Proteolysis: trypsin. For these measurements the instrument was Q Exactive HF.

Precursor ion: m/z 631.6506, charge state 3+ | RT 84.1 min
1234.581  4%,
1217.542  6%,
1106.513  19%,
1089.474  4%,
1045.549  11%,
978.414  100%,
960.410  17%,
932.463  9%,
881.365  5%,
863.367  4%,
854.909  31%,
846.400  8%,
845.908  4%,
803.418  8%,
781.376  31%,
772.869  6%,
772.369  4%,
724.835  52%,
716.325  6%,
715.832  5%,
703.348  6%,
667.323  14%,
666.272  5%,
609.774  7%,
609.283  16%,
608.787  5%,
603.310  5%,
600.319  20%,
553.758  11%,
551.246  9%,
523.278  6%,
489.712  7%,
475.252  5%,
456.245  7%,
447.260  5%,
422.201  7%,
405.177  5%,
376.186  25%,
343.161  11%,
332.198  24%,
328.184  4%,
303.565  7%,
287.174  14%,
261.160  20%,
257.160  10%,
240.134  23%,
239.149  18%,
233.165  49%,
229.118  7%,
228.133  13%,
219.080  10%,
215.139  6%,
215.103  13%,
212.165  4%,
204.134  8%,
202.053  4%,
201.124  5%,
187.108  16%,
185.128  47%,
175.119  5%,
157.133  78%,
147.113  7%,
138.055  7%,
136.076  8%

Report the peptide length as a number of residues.
Residue count: 16.

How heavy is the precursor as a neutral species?
1891.930 Da; that is (m/z − 1.00728) times 3.

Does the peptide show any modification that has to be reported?
Yes. Reportable: dioxidation on W14.

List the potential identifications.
{"ALFLDVQKPSQDEW[Dioxidation]GK": "90%"}

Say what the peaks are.
y1: 147.113
a2: 157.133
b2: 185.128
y2-17: 187.108
internal LD-28: 201.124
y2: 204.134
internal DV: 215.103
internal VQ: 228.133
internal LD: 229.118
internal LF-28: 233.165
internal QK: 257.160
internal LF: 261.160
internal LDV: 328.184
b3: 332.198
internal DVQ: 343.161
internal FLD: 376.186
y3-17: 405.177
y3: 422.201
internal LDVQ: 456.245
internal FLDV: 475.252
y8^2: 489.712
y4: 551.246
y9^2: 553.758
y10-18^2: 608.787
y10-17^2: 609.283
y5: 666.272
y11^2: 667.323
y12-18^2: 715.832
y12-17^2: 716.325
y12^2: 724.835
y13-18^2: 772.369
y13-17^2: 772.869
y13^2: 781.376
y14-18^2: 845.908
y14-17^2: 846.400
y14^2: 854.909
y7: 881.365
y8-18: 960.410
y8: 978.414
y9-17: 1089.474
y9: 1106.513
y10-17: 1217.542
y10: 1234.581

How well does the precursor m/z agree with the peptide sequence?
Since the calculated m/z is 631.6511, the error works out to -0.9 ppm.

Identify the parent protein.
Ferritin light chain (FTL, O46415), residues 77 to 92 (not unique: other genes encoding it, 5).

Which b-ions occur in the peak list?
b2 and b3.

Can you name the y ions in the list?
y1, y2, y3, y4, y5, y7, y8, y9, y10, y11, y12, y13 and y14.